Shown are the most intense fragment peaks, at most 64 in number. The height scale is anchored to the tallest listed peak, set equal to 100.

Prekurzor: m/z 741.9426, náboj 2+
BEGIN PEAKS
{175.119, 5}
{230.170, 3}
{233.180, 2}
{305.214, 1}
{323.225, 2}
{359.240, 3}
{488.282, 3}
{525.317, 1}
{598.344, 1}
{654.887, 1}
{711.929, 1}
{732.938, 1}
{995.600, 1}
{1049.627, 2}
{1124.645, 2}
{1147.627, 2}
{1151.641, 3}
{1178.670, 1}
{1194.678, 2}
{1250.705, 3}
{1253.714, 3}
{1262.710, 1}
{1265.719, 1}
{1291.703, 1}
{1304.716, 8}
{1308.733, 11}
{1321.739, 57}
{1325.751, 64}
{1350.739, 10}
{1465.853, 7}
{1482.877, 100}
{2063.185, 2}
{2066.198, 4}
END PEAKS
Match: (tmtpro)-EK(tmtpro)EEAIR - 0.90
Calculated mass: 1481.8699 Da
Matched intensity: 40%
Bond coverage: 5 of 6
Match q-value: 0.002
Source protein: Epidermal growth factor receptor substrate 15-like 1 (Eps15l1, A0A8I6A726)
Residues: 409-415
Organism: Rattus norvegicus
Measured neutral mass: 1481.871 Da
Stretches of unproven order: K2-E3
Peak labels:
175.119: y1
305.214: cleaved tag
359.240: y3
488.282: y4
525.317: y6 2+
598.344: b5 2+
654.887: b6 2+
732.938: parent-H2O 2+
995.600: b3
1049.627: y6
1124.645: b4
1482.877: parent

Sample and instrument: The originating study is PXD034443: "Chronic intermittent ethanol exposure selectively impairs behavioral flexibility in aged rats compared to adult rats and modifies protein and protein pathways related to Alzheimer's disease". Sample source (organism): Rattus norvegicus. Experimental condition: material: hippocampus; time: aged (70 weeks old at start); tmt mix: ethanol gavage and water gavage rats; fraction: 19. Protease used: trypsin. The instrument in this experiment was Q Exactive HF.